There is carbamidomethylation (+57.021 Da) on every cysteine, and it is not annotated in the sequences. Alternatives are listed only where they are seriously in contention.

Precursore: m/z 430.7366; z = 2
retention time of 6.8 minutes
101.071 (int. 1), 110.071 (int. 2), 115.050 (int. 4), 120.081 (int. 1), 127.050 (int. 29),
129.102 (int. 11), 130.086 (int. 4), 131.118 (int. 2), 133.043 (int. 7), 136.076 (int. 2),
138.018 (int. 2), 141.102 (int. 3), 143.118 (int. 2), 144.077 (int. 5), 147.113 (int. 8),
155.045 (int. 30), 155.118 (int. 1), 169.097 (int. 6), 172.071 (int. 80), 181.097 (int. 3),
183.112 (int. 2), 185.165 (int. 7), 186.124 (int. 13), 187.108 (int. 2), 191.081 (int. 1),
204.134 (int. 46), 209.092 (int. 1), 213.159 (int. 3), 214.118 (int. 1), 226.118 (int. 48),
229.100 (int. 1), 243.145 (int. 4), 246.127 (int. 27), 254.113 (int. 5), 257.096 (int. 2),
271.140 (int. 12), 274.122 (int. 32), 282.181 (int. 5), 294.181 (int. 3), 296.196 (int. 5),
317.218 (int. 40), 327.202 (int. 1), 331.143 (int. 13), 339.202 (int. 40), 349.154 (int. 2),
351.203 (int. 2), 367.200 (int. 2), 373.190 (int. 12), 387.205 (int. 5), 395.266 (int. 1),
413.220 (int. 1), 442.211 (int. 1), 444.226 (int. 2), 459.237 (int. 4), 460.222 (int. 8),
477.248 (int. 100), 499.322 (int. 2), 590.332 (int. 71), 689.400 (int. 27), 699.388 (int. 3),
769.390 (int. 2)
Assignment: GNVICLGK (confidence 0.99)
Modified residues: only the fixed ones
Molecular formula: C36H65N11O11S
Calculated mass: 859.4586 Da
Backbone bonds with an ion: 6 of 7
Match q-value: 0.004
Observed mass: 859.459 Da
Stretches of unproven order: G1-N2
Assigned peaks: 129.102 [y1-H2O] | 130.086 [y1-NH3] | 133.043 [immonium C(cam)] | 144.077 [a2] | 147.113 [y1] | 155.045 [b2-NH3] | 172.071 [b2] | 185.165 [internal-VI-CO] | 186.124 [y2-H2O] | 187.108 [y2-NH3] | 204.134 [y2] | 213.159 [internal-VI] | 214.118 [internal-NV] | 243.145 [a3] | 246.127 [internal-IC-CO] | 254.113 [b3-NH3] | 271.140 [b3] | 274.122 [internal-IC] | 317.218 [y3] | 327.202 [internal-NVI] | 331.143 [internal-CLG] | 367.200 [b4-NH3] | 373.190 [internal-VIC] | 387.205 [internal-ICL] | 444.226 [internal-ICLG] | 459.237 [y4-H2O] | 460.222 [y4-NH3] | 477.248 [y4] | 590.332 [y5] | 689.400 [y6]

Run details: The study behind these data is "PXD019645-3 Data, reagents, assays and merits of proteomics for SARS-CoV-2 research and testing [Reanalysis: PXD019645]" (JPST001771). Conditions of this sample: material: cells. The digestion used trypsin. Note that the instrument was Orbitrap Fusion Lumos.